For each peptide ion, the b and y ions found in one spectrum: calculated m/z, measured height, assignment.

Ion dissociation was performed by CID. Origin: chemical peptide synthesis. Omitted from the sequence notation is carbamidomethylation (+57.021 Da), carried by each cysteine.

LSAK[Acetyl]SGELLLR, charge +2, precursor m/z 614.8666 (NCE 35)
175.119	2	y1
201.123	11	b2
272.160	1	b3
288.203	26	y2
401.287	19	y3
442.266	24	b4
471.269	1	b9++
479.290	15	y8++
514.371	81	y4
529.298	11	b5
558.325	12	y10++
586.320	14	b6
643.414	7	y5
700.435	47	y6
715.362	5	b7
787.467	100	y7
828.446	10	b8
941.530	16	b9
957.573	19	y8
1028.610	13	y9
1054.614	9	b10
1115.642	2	y10

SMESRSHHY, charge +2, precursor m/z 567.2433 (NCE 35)
182.081	2	y1
219.080	1	b2
319.140	24	y2
393.686	12	y6++
408.177	1	b7++
456.199	2	y3
458.207	10	y7++
476.706	100	b8++
523.727	3	y8++
543.231	10	y4
591.255	4	b5
678.288	4	b6
699.332	2	y5
786.364	5	y6
815.346	60	b7
915.407	5	y7
952.405	3	b8

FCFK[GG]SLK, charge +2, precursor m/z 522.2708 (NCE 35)
260.197	3	y2
308.106	32	b2
347.229	15	y3
449.218	20	b6++
455.175	4	b3
589.367	21	y4
697.313	8	b4
736.435	100	y5
784.345	3	b5
896.466	9	y6
897.429	14	b6

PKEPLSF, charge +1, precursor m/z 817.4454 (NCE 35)
253.118	8	y2
355.198	25	b3
366.202	4	y3
463.255	100	y4
565.334	24	b5
592.298	17	y5
652.366	50	b6
720.393	5	y6

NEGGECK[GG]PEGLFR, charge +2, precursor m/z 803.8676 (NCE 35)
244.093	1	b2
301.114	1	b3
322.187	8	y2
358.136	1	b4
435.271	3	y3
487.178	3	b5
492.293	17	y4
493.703	3	b8++
560.782	4	y8++
621.336	3	y5
625.303	4	y9++
647.209	3	b6
653.814	7	y10++
682.325	51	y11++
718.388	100	y6
746.846	31	y12++
889.347	28	b7
960.526	12	y7
1115.442	6	b9
1120.557	17	y8
1172.464	1	b10
1249.599	4	y9
1285.548	5	b11
1306.621	3	y10
1363.642	5	y11
1432.616	4	b12

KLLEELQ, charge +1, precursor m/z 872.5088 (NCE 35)
260.160	1	y2
355.270	4	b3
484.313	8	b4
518.246	2	y4
613.356	22	b5
631.330	5	y5
726.440	100	b6
744.414	7	y6